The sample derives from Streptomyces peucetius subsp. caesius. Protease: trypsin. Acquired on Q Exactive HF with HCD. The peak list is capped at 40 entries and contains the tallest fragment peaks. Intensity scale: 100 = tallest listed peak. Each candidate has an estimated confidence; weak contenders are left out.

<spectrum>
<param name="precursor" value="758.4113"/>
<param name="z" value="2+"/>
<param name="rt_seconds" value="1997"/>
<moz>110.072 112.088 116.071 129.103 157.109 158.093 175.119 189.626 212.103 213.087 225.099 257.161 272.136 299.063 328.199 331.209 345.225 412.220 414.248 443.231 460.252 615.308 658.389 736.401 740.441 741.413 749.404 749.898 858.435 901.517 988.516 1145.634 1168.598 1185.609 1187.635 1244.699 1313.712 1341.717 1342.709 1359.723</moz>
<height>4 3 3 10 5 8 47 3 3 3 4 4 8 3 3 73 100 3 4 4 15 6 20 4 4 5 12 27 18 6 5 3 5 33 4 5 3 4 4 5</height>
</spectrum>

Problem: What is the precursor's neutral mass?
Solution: Neutral mass = 2 × (m/z − 1.00728) = 1514.808 Da.

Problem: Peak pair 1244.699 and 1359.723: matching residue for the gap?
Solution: A gap of 115.024 fits aspartate (D), residue mass 115.027.

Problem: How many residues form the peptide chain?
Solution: Number of residues: 13.

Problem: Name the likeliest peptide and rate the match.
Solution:
- RDITEKDVLDGVR	near certain

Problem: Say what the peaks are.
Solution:
112.088: imm(R-NH3)
157.109: y1-H2O
158.093: y1-NH3
175.119: y1
257.161: y2-NH3
272.136: b2
331.209: y3
615.308: b5
658.389: y6
749.404: p-H2O^2+
749.898: p-NH3^2+
858.435: b7
901.517: y8
1168.598: b10-NH3
1185.609: b10
1244.699: y11
1313.712: a12
1341.717: b12
1342.709: y12-NH3
1359.723: y12

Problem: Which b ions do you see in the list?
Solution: b2, b5, b7, b10 and b12.

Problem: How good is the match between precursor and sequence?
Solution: From the calculated m/z, 758.4099, an error of +1.8 ppm follows.

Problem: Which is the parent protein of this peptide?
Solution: DsrE family protein (OGH68_16870, A0ABY6I8G5), residues 87 to 99.

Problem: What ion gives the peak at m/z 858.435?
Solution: The peak at m/z 858.435 is the ion b7, which here means the first 7 residues (RDITEKD), charge 1+.